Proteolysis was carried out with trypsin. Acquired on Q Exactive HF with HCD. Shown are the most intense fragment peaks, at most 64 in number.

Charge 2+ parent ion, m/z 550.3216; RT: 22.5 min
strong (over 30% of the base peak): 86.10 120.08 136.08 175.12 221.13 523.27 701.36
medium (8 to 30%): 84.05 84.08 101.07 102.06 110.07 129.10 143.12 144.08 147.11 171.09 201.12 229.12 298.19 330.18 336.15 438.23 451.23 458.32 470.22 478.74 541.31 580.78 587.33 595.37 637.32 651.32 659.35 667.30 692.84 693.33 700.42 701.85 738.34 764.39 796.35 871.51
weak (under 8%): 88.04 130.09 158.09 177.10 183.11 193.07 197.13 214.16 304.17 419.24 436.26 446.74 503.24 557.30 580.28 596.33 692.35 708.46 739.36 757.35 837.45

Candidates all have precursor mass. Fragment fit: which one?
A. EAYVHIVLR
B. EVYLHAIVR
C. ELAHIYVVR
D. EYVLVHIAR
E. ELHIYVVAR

B = EVYLHAIVR.

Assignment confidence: 99%
Assigned peaks: 84.05 -> immonium E-H2O | 86.10 -> immonium L/I | 102.06 -> a(1) | 110.07 -> immonium H | 136.08 -> immonium Y | 158.09 -> y(1)-NH3 | 175.12 -> y(1) | 201.12 -> a(2) | 229.12 -> b(2) | 298.19 -> y(5)++ | 436.26 -> y(7)++ | 458.32 -> y(4) | 541.31 -> parent-H2O++ | 595.37 -> y(5) | 708.46 -> y(6) | 871.51 -> y(7)